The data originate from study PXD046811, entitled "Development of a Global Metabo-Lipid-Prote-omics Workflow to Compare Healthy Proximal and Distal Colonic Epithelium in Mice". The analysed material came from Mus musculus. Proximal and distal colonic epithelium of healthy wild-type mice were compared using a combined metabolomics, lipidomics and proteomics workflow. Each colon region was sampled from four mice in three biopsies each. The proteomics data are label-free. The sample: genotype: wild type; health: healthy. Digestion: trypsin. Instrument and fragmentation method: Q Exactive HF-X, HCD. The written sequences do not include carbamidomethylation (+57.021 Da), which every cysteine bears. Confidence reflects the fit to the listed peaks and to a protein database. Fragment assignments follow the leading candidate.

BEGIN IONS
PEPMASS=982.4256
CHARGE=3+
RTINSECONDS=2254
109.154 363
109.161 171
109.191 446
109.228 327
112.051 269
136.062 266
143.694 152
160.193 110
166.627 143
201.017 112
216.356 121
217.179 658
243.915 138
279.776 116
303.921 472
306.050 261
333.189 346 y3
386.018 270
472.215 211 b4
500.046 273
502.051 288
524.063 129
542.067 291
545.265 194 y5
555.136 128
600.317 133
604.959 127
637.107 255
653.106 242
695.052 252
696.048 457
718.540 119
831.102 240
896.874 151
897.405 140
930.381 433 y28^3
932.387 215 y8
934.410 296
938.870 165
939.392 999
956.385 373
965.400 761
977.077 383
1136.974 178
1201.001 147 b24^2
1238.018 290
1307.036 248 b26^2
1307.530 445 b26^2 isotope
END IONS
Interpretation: RAEDECPSAAAASGAPGSRGDEEEPDSAR
How sure: 0.60
Close rivals: another sequence or form [0.40]